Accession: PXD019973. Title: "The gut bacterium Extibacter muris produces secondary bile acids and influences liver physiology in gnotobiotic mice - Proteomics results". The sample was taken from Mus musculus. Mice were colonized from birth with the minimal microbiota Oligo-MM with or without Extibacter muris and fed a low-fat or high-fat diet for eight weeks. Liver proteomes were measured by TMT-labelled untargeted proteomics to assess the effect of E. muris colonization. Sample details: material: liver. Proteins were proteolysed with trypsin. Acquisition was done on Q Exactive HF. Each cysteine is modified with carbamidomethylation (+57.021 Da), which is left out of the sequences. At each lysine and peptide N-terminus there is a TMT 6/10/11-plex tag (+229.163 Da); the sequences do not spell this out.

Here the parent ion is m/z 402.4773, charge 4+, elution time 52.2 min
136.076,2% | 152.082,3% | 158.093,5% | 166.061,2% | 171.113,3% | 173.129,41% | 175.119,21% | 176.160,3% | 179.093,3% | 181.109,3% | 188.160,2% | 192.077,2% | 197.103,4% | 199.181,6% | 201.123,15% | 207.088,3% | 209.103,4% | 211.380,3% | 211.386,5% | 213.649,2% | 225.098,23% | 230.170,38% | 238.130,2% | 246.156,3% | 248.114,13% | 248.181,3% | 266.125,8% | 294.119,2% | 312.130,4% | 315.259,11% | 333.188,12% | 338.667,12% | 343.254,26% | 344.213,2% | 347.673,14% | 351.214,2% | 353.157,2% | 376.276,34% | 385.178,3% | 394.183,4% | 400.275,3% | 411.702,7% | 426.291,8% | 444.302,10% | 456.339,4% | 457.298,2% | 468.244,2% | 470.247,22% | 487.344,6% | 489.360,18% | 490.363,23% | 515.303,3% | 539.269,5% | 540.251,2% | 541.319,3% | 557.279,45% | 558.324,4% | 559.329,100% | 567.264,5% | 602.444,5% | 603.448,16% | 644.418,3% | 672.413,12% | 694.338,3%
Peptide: LTDLLGAHSHSAR
Confidence: high, 99%
Other contenders: n/a
Modifications: only the fixed ones; Formula: C66[13C]4H116N21[15N]O21; Monoisotopic mass: 1605.8790 Da; Precursor mass error: +0.7 ppm; Matched intensity: 64%; Cleavages seen: 11 of 12; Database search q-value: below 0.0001; Protein: 2-oxo-4-hydroxy-4-carboxy-5-ureidoimidazoline decarboxylase (Urad, Q283N4); Residues: 162-174; Protein's organism: Mus musculus
Assignments: y1-NH3 (158.093), internal-LG (171.113), y1 (175.119), internal-AH-CO (181.109), internal-HS-CO (197.103), internal-HS-H2O (207.088), internal-AH (209.103), internal-HS (225.098), cleaved tag (230.170), y2 (246.156), internal-GAH (266.125), internal-SHS-H2O (294.119), internal-SHS (312.130), a1 (315.259), y3 (333.188), y6-H2O++ (338.667), b1 (343.254), y6++ (347.673), internal-GAHS (353.157), y8++ (411.702), b2-H2O (426.291), b2 (444.302), y9++ (468.244), y4 (470.247), y5-H2O (539.269), y5-NH3 (540.251), b3-H2O (541.319), y5 (557.279), b3 (559.329), a4 (644.418), b4 (672.413), y6 (694.338)